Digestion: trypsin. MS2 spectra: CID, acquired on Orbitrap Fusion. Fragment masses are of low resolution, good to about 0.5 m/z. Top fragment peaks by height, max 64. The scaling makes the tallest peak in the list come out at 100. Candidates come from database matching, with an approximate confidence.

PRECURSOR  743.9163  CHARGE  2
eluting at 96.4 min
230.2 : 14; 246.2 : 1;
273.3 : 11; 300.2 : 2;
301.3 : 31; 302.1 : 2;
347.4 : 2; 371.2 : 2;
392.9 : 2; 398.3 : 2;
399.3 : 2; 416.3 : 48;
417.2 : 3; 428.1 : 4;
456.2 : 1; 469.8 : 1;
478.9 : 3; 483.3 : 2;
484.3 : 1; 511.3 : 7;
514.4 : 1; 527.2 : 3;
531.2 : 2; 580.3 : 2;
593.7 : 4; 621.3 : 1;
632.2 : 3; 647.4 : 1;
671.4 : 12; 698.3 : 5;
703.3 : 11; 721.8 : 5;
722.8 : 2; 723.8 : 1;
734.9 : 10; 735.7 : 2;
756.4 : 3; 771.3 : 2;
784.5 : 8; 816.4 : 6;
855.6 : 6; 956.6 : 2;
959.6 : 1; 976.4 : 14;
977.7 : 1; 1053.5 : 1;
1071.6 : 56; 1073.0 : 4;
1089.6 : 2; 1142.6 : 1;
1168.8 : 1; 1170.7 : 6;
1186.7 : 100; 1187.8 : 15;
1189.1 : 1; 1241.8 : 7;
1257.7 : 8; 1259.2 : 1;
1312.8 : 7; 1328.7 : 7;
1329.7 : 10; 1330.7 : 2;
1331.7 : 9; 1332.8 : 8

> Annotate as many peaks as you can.
y2+ 246.2, y4+ 416.3, y5+ 531.2, y7+ 703.3, y8+ 816.4, y9+ 976.4, y10+ 1089.6, y11+ 1186.7, b1+ 301.3, b3+ 511.3, b4+ 671.4, b5+ 784.5, b6+ 855.6, b7+ 956.6, b8+ 1071.6, b9+ 1170.7, b10+ 1241.8, b11+ 1312.8, a1+ 273.3, a5+ 756.4, precursor-H2O++ 734.9, y4+ M+1 417.2, y11+ M+1 1187.8

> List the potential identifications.
[TMT6plex]-APIC[Carbamidomethyl]IATDVAAR, high, 99%

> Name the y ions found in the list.
y2, y4, y5, y7, y8, y9, y10 and y11.

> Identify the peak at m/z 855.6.
m/z 855.6 is labelled b6+, which refers to the first 6 residues (APICIA), charge 1+.

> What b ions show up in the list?
b1, b3, b4, b5, b6, b7, b8, b9, b10 and b11.